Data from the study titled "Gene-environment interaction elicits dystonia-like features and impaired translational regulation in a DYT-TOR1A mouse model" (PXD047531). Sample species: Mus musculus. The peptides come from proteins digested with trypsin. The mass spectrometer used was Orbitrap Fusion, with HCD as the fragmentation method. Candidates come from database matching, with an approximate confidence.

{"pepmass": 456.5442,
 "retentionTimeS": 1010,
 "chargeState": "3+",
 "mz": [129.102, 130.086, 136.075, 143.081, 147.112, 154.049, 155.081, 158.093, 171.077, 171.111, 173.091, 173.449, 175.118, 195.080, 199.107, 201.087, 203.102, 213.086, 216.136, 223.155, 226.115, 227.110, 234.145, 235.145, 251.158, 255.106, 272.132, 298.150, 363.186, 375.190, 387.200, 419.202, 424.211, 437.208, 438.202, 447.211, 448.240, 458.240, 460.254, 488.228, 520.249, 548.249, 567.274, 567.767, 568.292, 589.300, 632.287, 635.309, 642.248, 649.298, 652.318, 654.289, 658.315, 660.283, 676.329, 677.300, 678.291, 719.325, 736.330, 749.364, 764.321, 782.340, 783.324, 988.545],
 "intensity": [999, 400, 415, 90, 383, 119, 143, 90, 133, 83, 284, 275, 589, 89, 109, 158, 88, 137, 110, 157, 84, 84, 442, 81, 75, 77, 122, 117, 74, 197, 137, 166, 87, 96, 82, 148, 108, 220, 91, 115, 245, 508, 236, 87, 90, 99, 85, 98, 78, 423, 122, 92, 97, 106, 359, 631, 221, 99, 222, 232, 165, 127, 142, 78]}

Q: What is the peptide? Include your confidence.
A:
1) AETETSPGHAPDR (99%)

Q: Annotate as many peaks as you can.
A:
175.12: y1
387.20: y3
458.24: y4
298.15: y5(2+)
652.32: y6
749.36: y7
375.19: y7(2+)
201.09: b2
158.09: y1-17
272.13: y2-18
173.09: a2